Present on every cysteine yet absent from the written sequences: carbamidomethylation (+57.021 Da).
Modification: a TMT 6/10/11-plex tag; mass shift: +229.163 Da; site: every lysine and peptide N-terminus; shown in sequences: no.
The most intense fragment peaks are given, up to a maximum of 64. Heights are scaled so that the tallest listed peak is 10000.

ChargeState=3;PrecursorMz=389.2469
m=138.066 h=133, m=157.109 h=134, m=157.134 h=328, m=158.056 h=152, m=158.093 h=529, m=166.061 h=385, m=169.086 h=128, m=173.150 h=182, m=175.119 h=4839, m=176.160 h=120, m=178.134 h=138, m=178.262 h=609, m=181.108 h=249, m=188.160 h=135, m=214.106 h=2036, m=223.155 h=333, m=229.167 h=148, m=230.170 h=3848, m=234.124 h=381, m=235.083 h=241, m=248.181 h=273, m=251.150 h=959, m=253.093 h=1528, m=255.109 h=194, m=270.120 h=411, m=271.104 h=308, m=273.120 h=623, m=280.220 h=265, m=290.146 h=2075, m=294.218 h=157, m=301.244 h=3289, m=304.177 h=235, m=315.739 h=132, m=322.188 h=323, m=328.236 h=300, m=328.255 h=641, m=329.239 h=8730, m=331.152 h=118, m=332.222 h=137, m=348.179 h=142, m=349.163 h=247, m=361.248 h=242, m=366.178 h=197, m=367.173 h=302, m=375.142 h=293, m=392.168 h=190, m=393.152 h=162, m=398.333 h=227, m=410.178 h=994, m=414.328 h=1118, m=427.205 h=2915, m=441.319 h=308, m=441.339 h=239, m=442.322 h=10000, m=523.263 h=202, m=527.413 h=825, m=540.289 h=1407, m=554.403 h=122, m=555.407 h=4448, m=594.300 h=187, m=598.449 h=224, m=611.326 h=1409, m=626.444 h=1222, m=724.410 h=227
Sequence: VLLALHDR (99%)
Modifications: only the fixed ones
Error: +0.6 ppm
Matched intensity: 86%
Bonds covered: 7 of 7
Precursor neutral mass: 1164.719 Da
Explained peaks: y1 = 175.12, y2 = 290.15, y3 = 427.21, y3^2 = 214.11, y4 = 540.29, y5 = 611.33, y6 = 724.41, b1 = 329.24, b2 = 442.32, b3 = 555.41, b4 = 626.44, y1-H2O = 157.11, y1-NH3 = 158.09, y2-NH3 = 273.12, y3-NH3 = 410.18, y4-NH3 = 523.26, y5-NH3 = 594.30, a1 = 301.24, a2 = 414.33, a3 = 527.41, a4 = 598.45, internal LH-CO = 223.16, internal LH = 251.15, internal HD = 253.09, internal ALH = 322.19, internal LHD = 366.18, tag ion = 230.17

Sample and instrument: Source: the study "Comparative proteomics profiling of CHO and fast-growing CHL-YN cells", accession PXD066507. Sample from Cricetulus griseus. Experimental condition: tmt channels: CHO-K1-IgG cells, CHL-YN-IgG cells, lung tissue (triplicates); fraction: 24. The protease used was trypsin. Acquisition details: instrument Orbitrap Fusion Lumos, fragmentation HCD.